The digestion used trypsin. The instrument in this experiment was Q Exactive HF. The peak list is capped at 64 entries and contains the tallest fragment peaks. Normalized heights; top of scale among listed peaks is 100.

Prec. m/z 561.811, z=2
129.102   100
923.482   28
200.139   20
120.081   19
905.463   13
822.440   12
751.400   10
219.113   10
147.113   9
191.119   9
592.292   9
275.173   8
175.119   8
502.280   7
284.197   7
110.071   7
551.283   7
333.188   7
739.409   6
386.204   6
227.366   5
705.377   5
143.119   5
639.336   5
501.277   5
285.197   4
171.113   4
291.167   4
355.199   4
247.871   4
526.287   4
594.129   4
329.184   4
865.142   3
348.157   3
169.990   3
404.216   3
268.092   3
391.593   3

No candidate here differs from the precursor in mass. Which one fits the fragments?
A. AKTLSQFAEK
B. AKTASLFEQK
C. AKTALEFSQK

B, namely AKTASLFEQK.

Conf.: 99%
Fragment annotation: {"y1-18": 129.102, "y8": 923.482, "b2": 200.139, "Imm-F": 120.081, "y8-18": 905.463, "y7": 822.440, "y6": 751.400, "y1": 147.113, "y2": 275.173, "y4": 551.283, "y3-18": 386.204, "b4-17": 355.199, "y9^2": 526.287, "y3": 404.216}